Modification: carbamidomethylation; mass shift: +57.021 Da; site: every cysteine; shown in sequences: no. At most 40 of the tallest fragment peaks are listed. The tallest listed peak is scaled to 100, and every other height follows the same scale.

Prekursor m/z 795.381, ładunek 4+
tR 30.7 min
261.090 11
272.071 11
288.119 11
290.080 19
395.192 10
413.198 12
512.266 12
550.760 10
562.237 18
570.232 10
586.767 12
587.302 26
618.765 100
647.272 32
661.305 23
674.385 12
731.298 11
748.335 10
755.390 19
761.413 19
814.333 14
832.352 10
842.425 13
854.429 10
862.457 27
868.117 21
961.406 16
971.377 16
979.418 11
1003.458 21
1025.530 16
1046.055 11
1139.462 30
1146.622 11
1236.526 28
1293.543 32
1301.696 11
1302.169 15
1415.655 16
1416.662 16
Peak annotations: y7 at 674.385, y8 at 761.413, y9 at 862.457, y10 at 1025.530, y19^2+ at 1046.055, y23^3+ at 868.117, b3 at 288.119
Proposed peptide: SAECEPEWVESEHPLFILYTSGSTGKPK
How sure: 0.90
Modifications: only the fixed ones
Elemental formula: C142H212N34O47S
Share of listed intensity explained: 16%
Bond coverage: 7 of 27
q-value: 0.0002
Source protein: Acetyl-coenzyme A synthetase (acsA, Q1D984)
Position in protein: 258-285
Protein's organism: Myxococcus xanthus
Termini: one end was not made by the enzyme
Order not shown by the fragments: S1-E3, C4-E5, P6-V9, E10-L18, G22-K28

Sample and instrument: Sample species: Myxococcus xanthus DK 1622. Proteins were proteolysed with trypsin. Fragmentation: HCD; instrument: Orbitrap Exploris 480.